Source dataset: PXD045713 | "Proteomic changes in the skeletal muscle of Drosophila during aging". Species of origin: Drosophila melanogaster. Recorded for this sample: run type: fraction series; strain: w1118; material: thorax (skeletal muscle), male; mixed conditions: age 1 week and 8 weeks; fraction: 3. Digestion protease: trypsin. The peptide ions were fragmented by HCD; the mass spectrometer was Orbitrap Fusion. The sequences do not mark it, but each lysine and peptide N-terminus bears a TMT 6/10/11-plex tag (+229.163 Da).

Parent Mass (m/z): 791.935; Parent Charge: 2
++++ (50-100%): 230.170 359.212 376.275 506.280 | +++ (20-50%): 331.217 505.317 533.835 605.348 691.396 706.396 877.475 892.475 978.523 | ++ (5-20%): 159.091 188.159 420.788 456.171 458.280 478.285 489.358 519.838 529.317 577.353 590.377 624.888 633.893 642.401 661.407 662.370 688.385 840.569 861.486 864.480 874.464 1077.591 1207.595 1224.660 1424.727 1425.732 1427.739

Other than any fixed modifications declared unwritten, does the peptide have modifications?
The answer is no.

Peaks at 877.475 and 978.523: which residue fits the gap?
The spacing of 101.048 matches threonine (T), whose residue mass is 101.048.

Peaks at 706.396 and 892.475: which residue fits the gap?
Observed difference: 186.079. Matching residue: tryptophan (W). Residue mass: 186.079.

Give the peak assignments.
376.28 -> y1 +K, 505.32 -> y2 +E, 691.40 -> y3 +W, 877.48 -> y4 +W, 978.52 -> y5 +T, 1077.59 -> y6 +V, 1224.66 -> y7 +F, 359.21 -> b1 +E, 506.28 -> b2 +F, 605.35 -> b3 +V, 706.40 -> b4 +T, 892.48 -> b5 +W, 1207.60 -> b7 +WE, 688.39 -> b4-H2O, 874.46 -> b5-H2O, 331.22 -> a1, 478.29 -> a2, 577.35 -> a3, 864.48 -> a5, 159.09 -> Imm-W, 230.17 -> tag ion

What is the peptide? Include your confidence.
EFVTWWEK, 0.99

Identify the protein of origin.
NADH dehydrogenase [ubiquinone] 1 beta subcomplex subunit 9 (ND-B22, Q9VJZ4), residues 124 to 131.

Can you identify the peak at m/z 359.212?
m/z 359.212 represents b1, namely the first residue (E), charge 1+.

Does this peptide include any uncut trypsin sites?
No, none.